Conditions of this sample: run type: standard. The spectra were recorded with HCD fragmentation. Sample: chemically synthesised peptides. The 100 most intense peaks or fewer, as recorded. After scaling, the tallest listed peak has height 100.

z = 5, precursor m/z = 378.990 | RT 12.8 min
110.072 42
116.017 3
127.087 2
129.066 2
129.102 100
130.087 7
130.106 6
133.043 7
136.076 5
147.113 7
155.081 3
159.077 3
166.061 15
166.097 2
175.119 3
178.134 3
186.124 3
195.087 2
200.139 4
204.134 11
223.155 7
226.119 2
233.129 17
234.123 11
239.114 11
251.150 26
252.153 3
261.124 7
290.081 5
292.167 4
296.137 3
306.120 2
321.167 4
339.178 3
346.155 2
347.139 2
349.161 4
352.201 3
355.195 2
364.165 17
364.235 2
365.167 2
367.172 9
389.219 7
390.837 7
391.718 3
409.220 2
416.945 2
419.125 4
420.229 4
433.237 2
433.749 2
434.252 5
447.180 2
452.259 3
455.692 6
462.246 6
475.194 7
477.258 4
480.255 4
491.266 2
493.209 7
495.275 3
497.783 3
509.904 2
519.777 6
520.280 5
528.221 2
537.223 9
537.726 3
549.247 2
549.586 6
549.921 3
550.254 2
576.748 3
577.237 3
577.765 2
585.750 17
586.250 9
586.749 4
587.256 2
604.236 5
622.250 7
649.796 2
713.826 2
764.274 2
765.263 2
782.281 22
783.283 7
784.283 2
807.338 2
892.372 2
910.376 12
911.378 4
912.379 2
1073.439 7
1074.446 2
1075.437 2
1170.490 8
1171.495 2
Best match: IIHTGAKPYKC[Carbamidomethyl]EEC[Carbamidomethyl]GK
Estimated confidence: 99%
Calculated monoisotopic mass: 1889.9128 Da; Intensity explained: 66%; Backbone bonds with an ion: 12 of 15
Explained peaks: 110.072 -> imm. H | 129.102 -> y1-H2O | 130.087 -> y1-NH3 | 130.106 -> y1-H2O 13C | 133.043 -> imm. C(cam) | 136.076 -> imm. Y | 147.113 -> y1 | 186.124 -> y2-H2O | 204.134 -> y2 | 296.137 -> int HTG | 346.155 -> y3-H2O | 347.139 -> y3-NH3 | 352.201 -> int IHT | 364.165 -> y3 | 364.235 -> b3 | 365.167 -> y3 13C | 367.172 -> int HTGA | 389.219 -> int KPY | 390.837 -> y9+++ | 409.220 -> int IHTG | 419.125 -> int C[Carbamidomethyl]EE | 447.180 -> y7-NH3++ | 455.692 -> y7++ | 475.194 -> y4-H2O | 493.209 -> y4 | 509.904 -> y13+++ | 528.221 -> y8-H2O++ | 537.223 -> y8++ | 537.726 -> y8++ 13C | 549.247 -> int PYKC[Carbamidomethyl] | 550.254 -> int PYKC[Carbamidomethyl] 13C | 576.748 -> y9-H2O++ | 577.237 -> y9-NH3++ | 585.750 -> y9++ | 586.250 -> y9++ 13C | 586.749 -> y9++ 13C2 | 587.256 -> y9++ 13C3 | 604.236 -> y5-H2O | 622.250 -> y5 | 649.796 -> y10++ | 713.826 -> y12++ | 764.274 -> y6-H2O | 782.281 -> y6 | 783.283 -> y6 13C | 784.283 -> y6 13C2 | 807.338 -> int PYKC[Carbamidomethyl]EE | 892.372 -> y7-H2O | 910.376 -> y7 | 911.378 -> y7 13C | 912.379 -> y7 13C2 | 1073.439 -> y8 | 1074.446 -> y8 13C | 1170.490 -> y9 | 1171.495 -> y9 13C